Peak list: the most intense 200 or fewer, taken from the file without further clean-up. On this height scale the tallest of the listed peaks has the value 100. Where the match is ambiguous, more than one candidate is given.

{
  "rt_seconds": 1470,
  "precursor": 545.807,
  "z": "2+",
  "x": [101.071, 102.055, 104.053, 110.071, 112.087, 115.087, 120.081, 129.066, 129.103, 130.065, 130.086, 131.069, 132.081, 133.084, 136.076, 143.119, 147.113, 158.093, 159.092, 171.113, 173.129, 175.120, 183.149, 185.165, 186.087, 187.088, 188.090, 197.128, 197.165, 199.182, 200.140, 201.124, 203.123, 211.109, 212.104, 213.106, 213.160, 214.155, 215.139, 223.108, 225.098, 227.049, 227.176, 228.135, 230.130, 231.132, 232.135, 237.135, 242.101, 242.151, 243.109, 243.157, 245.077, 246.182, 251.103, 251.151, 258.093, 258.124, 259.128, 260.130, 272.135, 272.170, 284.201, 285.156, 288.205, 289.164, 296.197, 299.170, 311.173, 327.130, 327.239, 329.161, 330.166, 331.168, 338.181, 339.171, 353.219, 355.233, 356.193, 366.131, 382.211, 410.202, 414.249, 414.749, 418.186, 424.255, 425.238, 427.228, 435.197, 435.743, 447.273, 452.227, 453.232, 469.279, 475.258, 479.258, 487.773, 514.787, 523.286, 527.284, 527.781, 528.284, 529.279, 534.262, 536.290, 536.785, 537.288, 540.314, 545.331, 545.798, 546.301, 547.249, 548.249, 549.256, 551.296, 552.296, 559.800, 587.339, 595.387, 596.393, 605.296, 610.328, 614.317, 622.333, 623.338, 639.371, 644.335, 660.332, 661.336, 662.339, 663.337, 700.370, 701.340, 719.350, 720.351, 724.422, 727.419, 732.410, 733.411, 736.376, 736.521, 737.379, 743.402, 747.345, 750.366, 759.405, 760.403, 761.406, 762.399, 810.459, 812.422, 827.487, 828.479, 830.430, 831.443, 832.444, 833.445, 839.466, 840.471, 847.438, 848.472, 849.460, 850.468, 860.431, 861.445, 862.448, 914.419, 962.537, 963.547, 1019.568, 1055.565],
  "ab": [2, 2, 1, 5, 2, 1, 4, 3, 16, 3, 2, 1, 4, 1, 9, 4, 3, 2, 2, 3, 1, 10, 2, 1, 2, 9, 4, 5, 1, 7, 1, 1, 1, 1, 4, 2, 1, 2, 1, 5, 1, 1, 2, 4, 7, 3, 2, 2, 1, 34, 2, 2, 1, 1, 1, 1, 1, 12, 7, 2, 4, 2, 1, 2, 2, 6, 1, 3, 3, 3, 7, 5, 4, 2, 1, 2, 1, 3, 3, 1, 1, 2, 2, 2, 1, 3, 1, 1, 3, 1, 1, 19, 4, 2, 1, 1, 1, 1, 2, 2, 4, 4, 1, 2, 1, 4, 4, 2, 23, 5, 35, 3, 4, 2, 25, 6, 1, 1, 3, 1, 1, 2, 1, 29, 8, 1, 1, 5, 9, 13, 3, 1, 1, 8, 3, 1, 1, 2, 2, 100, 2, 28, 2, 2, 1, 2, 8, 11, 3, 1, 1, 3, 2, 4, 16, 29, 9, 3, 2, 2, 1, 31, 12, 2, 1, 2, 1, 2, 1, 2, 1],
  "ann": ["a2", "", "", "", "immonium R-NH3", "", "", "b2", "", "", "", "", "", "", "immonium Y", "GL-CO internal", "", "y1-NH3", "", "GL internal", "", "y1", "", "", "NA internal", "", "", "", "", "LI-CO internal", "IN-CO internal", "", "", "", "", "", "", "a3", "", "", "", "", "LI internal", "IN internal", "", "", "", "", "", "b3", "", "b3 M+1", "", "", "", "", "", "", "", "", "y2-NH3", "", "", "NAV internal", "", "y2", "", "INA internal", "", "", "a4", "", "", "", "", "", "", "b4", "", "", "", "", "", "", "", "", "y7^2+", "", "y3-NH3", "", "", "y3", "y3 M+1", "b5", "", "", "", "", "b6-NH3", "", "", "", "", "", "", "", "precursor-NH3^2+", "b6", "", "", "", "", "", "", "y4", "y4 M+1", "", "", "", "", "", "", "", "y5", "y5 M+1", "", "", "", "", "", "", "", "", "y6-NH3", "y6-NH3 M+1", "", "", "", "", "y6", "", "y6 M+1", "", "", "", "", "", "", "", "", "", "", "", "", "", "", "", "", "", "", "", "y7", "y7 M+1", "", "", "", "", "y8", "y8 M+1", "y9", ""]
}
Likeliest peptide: AGLINAVYNR
Conf.: 0.99
Modified residues: none
Precursor neutral mass: 1089.599 Da

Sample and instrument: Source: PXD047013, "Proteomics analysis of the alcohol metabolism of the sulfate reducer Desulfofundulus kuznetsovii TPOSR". Sample source (organism): Desulfofundulus sp. TPOSR. The proteins underwent trypsin digestion. The fragmentation method was HCD, and the measurements were made on Orbitrap Exploris 480.